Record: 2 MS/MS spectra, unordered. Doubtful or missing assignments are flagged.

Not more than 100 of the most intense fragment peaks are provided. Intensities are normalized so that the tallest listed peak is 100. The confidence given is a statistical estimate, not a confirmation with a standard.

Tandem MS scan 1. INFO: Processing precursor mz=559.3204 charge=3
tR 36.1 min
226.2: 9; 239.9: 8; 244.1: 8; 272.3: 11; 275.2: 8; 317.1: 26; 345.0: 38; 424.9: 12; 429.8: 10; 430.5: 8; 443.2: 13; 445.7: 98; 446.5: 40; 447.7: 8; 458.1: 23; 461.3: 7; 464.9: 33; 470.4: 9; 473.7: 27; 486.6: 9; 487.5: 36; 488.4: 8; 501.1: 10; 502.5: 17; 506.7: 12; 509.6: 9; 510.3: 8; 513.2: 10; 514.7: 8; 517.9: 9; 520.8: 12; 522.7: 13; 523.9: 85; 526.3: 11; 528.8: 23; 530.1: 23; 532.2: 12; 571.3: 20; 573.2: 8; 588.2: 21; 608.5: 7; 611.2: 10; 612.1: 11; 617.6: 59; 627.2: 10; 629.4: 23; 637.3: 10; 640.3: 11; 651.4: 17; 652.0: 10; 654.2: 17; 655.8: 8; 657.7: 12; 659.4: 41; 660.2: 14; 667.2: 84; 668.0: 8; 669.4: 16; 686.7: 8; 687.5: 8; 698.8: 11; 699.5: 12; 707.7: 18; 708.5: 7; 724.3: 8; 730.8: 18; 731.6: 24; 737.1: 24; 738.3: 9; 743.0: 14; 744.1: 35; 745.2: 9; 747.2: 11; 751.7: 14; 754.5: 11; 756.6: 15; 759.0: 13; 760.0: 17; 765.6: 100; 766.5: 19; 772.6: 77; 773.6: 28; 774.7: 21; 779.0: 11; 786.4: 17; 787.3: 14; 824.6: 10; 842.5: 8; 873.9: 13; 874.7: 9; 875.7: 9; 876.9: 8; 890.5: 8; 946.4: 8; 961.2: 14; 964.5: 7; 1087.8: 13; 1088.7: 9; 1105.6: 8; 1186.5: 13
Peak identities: b13 2+ 765.6; y7 2+ 445.7; y11 2+ 667.2; y10 2+ 617.6; y5 571.3; b7 786.4; b11 2+ 651.4; b4 443.2; b5-H2O 526.3; b9 1105.6; y8 2+ 510.3; y2-H2O 244.1; y7 890.5; y10-H2O 2+ 608.5
First choice: (cam)-TGKVTLEYRPVIDK
Confidence in the match: likely
Measured neutral mass: 1674.939 Da

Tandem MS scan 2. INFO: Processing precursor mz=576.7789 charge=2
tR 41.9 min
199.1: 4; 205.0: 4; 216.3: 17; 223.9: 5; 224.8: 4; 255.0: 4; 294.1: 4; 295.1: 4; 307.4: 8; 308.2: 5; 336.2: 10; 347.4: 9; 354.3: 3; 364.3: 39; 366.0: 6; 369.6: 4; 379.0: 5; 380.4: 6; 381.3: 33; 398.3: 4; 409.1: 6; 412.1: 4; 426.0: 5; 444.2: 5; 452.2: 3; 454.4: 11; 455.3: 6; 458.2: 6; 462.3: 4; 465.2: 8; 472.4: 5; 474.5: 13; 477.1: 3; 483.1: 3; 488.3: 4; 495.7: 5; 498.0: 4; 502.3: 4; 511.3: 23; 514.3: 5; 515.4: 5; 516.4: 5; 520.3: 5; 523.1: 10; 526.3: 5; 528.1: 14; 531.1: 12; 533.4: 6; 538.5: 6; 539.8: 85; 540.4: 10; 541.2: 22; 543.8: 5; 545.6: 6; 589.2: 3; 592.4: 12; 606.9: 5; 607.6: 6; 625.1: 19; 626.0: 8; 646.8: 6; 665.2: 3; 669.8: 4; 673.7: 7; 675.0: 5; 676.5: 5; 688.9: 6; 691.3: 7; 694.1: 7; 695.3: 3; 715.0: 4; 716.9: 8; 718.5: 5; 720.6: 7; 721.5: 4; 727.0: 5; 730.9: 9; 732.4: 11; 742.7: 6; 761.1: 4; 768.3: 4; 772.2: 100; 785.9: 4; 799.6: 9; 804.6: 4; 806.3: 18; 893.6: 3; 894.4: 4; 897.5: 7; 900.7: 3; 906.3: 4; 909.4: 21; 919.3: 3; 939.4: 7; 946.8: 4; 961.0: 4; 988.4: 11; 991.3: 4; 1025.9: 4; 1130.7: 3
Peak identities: y6 772.2; b2 381.3; y7 909.4; y5 625.1; b5 806.3; a1 216.3; b3 528.1; b7-H2O 988.4; b6 2+ 454.4; y3 347.4; y5 M+1 626.0; b4 691.3; y4 462.3
First choice: (cam)-WHFYDTVK
Confidence in the match: probable
Precursor error: +2.8 ppm
Bonds covered: 6 of 7
Organism: Mus musculus
Measured neutral mass: 1151.543 Da

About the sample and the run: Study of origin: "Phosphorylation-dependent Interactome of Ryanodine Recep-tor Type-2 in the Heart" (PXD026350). The sample comes from Mus musculus. The study maps proteins that bind the cardiac ryanodine receptor RyR2 in mouse ventricles and asks how phosphorylation at serine 2814 changes these interactions. Wild-type ventricular lysates were pulled down with anti-RyR2 antibody, IgG isotype control or beads only. Parallel anti-RyR2 pull-downs were done from wild-type, S2814A (non-phosphorylatable) and S2814D (phosphomimetic) knock-in mice. Conditions of this sample: material: heart ventricle lysate. Digestion enzyme: trypsin. Mass spectrometer LTQ Orbitrap Discovery, fragmentation CID. The fragment scans are low resolution (about ±0.5 m/z).